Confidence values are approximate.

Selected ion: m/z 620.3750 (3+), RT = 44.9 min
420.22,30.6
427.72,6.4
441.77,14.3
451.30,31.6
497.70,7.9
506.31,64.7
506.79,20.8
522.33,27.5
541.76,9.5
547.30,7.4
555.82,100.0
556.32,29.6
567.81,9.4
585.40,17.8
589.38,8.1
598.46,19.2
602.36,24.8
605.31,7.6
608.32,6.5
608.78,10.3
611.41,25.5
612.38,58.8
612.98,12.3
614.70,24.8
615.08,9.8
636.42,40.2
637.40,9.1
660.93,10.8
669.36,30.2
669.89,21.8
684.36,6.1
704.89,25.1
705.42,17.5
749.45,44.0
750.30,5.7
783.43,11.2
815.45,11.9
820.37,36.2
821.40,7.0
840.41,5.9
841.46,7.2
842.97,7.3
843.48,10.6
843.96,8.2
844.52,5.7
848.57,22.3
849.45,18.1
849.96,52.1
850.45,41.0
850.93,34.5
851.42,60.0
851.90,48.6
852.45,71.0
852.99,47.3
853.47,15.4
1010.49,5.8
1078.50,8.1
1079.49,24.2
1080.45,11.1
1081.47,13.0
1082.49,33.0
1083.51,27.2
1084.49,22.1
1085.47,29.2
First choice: (+304.21)-RGVQHEVLNAK(+304.21) - 99%
Modifications: a TMTpro tag on the N-terminus and a TMTpro tag on K11 | Precursor error: -0.1 ppm | Cleavages seen: 6 of 10 | Precursor neutral mass: 1858.103 Da
Peak assignments: {"b5++": 441.77, "y1+": 451.30, "b6++": 506.31, "y2+": 522.33, "b7++": 555.82, "a3+": 589.38, "b8++": 612.38, "precursor-H2O+++": 614.70, "y3+": 636.42, "y3+ isotope": 637.40, "b9++": 669.36, "b10++": 704.89, "y4+": 749.45, "y4+ isotope": 750.30, "y5+": 848.57}

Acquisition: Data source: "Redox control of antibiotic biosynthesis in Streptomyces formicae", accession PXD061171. Species sampled: Streptomyces formicae. Experimental condition: material: whole-cell biomass; medium: SFM agar; time: 5 days growth. Digestion was done with trypsin. Spectra were recorded on Orbitrap Eclipse using CID fragmentation. Fragments were measured at unit resolution, so match them within 0.5 m/z.